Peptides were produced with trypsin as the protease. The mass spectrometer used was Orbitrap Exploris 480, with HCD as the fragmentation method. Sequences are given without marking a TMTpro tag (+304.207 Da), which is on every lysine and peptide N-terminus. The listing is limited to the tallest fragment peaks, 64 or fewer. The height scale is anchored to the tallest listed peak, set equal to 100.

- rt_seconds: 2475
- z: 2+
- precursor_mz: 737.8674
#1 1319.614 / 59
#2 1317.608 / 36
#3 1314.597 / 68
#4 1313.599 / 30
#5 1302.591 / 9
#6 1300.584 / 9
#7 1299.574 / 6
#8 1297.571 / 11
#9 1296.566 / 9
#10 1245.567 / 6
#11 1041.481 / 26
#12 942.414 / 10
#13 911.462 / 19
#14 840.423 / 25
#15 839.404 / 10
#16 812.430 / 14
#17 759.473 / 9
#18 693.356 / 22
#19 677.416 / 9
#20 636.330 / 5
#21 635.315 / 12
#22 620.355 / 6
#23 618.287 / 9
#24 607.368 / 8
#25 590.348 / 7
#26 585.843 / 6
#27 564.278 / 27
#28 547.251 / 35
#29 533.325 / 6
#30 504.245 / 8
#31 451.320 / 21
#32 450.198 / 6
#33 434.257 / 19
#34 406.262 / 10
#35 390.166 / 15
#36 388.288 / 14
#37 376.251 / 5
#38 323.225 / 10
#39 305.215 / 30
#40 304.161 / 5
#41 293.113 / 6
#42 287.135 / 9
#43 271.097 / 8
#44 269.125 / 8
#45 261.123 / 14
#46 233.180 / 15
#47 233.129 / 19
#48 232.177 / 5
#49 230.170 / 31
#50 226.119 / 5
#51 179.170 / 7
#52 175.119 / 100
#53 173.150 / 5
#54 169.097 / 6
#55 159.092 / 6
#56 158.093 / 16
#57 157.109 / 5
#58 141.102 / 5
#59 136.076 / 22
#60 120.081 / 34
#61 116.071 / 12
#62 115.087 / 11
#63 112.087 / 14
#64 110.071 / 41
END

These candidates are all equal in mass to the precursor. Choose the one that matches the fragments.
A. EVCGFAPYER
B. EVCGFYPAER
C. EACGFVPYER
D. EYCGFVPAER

A, which is EVCGFAPYER. Count of matched b and y ions: 13 for A, 11 for B, 6 for C and 4 for D.

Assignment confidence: 99%
Peak labels:
ion	m/z
R-NH3 immonium	112.087
F immonium	120.081
Y immonium	136.076
internal AP-CO	141.102
y1-H2O	157.109
y1-NH3	158.093
internal AP	169.097
y1	175.119
internal PY-CO	233.129
internal PY	261.123
y2-NH3	287.135
internal YE	293.113
y2	304.161
tag ion	305.215
internal PYE	390.166
a1	406.262
b1	434.257
y3-NH3	450.198
b2	533.325
y4-NH3	547.251
y4	564.278
y5-NH3	618.287
y5	635.315
b3	636.330
b4	693.356
a5	812.430
y7	839.404
b5	840.423
b6	911.462
y8	942.414
y9	1041.481